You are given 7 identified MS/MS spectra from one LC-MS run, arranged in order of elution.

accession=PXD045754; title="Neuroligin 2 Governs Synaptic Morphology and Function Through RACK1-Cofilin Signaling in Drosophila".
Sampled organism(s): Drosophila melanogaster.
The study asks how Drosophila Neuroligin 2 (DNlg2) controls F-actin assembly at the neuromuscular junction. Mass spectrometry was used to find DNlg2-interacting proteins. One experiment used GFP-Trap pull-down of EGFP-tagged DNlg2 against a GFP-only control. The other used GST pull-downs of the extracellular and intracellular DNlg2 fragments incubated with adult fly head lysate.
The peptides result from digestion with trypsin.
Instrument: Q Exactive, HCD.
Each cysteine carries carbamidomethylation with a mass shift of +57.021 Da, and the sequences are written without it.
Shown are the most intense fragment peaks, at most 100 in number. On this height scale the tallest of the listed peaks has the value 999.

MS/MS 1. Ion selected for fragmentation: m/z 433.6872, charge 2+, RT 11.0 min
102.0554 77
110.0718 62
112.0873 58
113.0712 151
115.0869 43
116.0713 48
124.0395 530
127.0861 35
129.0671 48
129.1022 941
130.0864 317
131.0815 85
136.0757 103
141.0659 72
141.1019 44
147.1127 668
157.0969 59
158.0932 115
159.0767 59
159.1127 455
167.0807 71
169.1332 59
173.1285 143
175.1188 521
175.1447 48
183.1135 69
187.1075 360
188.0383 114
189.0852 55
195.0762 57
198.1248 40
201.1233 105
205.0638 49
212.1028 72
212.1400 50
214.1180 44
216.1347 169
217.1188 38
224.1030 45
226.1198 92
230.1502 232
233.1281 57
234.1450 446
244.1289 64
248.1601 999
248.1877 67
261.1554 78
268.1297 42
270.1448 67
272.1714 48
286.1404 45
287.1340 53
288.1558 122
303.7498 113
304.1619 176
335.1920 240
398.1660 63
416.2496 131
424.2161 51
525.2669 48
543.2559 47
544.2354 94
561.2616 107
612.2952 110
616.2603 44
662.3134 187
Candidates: {"GM[Oxidation]TQEER": "good"}
Protein's organism: Drosophila melanogaster
Fragment annotation:
102.0554: imm. E
112.0873: imm. R-NH3
141.0659: b2-CH4SO
158.0932: y1-NH3
175.1188: y1
205.0638: b2
287.1340: y2-NH3
304.1619: y2
543.2559: y4-H2O
544.2354: y4-NH3
561.2616: y4
662.3134: y5

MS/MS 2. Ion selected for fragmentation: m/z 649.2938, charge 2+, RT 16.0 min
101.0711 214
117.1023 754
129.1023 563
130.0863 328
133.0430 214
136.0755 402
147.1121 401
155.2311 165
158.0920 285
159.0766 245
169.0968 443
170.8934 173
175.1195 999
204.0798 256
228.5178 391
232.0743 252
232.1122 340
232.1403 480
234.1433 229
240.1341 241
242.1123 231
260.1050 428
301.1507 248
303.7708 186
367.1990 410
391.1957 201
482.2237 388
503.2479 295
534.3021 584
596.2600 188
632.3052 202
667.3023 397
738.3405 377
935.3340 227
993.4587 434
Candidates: {"VCATQAGQDGYK": "firm"}
Protein's organism: Drosophila melanogaster
Fragment annotation:
101.0711: imm. Q
129.1023: y1-H2O
130.0863: y1-NH3
133.0430: imm. C(cam)
136.0755: imm. Y
147.1121: y1
232.1122: a2
260.1050: b2
301.1507: int. ATQ
367.1990: y3
482.2237: y4
667.3023: y6
738.3405: y7

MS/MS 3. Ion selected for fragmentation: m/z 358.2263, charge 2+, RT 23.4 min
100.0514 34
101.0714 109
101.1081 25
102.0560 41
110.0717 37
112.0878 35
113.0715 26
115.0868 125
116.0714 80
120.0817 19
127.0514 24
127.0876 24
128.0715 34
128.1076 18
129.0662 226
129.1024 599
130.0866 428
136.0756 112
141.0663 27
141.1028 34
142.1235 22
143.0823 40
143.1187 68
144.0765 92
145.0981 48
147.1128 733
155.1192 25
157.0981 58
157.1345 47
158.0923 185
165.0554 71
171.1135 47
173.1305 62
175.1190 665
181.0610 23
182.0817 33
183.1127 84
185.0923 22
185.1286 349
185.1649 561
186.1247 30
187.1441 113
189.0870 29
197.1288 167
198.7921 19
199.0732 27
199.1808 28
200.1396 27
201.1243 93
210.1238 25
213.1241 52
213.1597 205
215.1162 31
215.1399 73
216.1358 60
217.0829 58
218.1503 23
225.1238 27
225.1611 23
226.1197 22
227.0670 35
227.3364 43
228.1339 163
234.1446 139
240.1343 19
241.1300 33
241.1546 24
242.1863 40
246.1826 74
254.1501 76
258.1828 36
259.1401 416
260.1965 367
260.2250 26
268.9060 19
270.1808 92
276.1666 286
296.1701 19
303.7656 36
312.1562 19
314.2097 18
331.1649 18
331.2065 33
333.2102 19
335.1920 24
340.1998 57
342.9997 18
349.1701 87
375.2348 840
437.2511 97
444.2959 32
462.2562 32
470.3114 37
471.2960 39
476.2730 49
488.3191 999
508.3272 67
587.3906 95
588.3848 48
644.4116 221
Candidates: {"AGVIVTR": "firm"}
Protein's organism: Drosophila melanogaster
Fragment annotation:
101.0714: a2
112.0878: imm. R-NH3
129.0662: b2
158.0923: y1-NH3
175.1190: y1
200.1396: a3
210.1238: b3-H2O
228.1339: b3
259.1401: y2-NH3
270.1808: int. GVI
276.1666: y2
314.2097: int. IVT
375.2348: y3
470.3114: y4-H2O
471.2960: y4-NH3
488.3191: y4
587.3906: y5
644.4116: y6

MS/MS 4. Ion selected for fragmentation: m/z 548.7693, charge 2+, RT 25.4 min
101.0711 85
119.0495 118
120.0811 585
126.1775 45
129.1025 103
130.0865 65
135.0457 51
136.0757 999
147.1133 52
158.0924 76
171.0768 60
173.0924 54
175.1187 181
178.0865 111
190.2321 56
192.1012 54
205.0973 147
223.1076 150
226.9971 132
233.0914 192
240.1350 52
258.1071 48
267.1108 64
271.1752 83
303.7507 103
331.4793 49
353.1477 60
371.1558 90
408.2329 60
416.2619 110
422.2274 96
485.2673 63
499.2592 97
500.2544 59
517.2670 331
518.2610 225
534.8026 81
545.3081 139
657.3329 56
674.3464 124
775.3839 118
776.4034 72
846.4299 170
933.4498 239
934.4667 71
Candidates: {"YSATEEQLR": "firm"}
Fragment annotation:
101.0711: imm. Q
136.0757: imm. Y
158.0924: y1-NH3
173.0924: int. AT
175.1187: y1
223.1076: a2
233.0914: b2-H2O
258.1071: int. EQ
271.1752: y2-NH3
416.2619: y3
545.3081: y4
674.3464: y5
775.3839: y6
846.4299: y7
933.4498: y8

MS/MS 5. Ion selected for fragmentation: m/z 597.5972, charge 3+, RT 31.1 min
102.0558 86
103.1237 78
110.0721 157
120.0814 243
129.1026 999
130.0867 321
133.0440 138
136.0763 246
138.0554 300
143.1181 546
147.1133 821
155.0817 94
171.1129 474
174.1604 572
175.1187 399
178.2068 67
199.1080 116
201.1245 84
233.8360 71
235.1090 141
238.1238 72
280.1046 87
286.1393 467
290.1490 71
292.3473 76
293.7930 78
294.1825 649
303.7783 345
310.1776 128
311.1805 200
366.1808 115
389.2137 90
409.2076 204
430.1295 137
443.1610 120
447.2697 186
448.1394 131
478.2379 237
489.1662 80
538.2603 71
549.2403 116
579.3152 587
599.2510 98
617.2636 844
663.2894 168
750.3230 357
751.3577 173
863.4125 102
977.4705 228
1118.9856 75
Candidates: {"LDHATETCLSNCVDR": "good"}
Protein's organism: Drosophila melanogaster
Fragment annotation:
102.0558: imm. E
110.0721: imm. H
133.0440: imm. C(cam)
175.1187: y1
201.1245: a2
290.1490: y2
366.1808: b3
389.2137: y3
538.2603: b5
549.2403: y4
663.2894: y5
750.3230: y6
863.4125: y7

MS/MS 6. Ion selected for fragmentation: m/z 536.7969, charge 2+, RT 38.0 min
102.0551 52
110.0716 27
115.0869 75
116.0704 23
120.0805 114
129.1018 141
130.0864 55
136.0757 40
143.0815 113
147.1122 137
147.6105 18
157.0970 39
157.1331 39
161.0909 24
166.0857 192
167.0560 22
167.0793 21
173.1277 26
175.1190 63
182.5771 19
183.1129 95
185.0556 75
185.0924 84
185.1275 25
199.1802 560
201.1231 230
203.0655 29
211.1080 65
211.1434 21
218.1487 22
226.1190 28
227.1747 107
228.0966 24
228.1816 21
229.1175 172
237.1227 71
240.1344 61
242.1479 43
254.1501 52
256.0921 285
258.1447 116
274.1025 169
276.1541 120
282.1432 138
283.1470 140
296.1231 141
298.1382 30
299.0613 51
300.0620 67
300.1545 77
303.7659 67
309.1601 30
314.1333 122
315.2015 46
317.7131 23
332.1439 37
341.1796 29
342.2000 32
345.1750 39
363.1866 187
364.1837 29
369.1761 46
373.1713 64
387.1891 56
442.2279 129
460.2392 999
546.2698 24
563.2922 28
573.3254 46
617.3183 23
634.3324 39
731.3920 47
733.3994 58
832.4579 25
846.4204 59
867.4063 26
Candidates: {"LLDSAIPSEK": "firm"}
Protein's organism: Drosophila melanogaster
Fragment annotation:
102.0551: imm. E
129.1018: y1-H2O
130.0864: y1-NH3
147.1122: y1
199.1802: a2
227.1747: b2
256.0921: int. DSA-H2O
258.1447: y2-H2O
274.1025: int. DSA
276.1541: y2
296.1231: int. PSE-H2O
314.1333: int. PSE
342.2000: b3
345.1750: y3-H2O
363.1866: y3
387.1891: int. LDSA
442.2279: y4-H2O
460.2392: y4
573.3254: y5
731.3920: y7
846.4204: y8

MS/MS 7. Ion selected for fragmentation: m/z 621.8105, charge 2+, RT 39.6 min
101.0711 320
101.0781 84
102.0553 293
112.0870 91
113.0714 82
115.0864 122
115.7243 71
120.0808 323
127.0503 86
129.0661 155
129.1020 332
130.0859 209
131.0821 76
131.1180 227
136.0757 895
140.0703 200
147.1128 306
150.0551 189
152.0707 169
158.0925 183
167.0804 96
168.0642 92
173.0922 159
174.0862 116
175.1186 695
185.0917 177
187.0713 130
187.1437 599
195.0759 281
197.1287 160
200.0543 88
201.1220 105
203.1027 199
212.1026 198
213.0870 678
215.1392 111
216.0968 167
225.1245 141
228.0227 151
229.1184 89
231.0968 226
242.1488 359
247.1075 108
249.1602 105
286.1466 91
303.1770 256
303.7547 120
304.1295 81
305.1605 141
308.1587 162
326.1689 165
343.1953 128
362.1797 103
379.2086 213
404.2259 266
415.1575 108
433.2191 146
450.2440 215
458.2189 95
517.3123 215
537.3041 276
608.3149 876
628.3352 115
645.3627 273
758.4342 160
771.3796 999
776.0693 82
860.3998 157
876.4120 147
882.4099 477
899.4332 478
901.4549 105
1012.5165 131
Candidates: {"ETIQYGTAGFR": "firm"}
Protein's organism: Drosophila melanogaster
Fragment annotation:
101.0711: imm. Q
102.0553: a1
112.0870: imm. R-NH3
120.0808: imm. F
129.0661: int. AG
136.0757: imm. Y
158.0925: y1-NH3
173.0922: int. TA
175.1186: y1
187.1437: int. TI-CO
197.1287: int. TI-H2O
203.1027: a2
213.0870: b2-H2O
215.1392: int. TI
231.0968: b2
242.1488: int. IQ
305.1605: y2-NH3
326.1689: b3-H2O
343.1953: int. TIQ
362.1797: y3-NH3
379.2086: y3
433.2191: y4-NH3
450.2440: y4
608.3149: y6
771.3796: y7
882.4099: y8-NH3
899.4332: y8
1012.5165: y9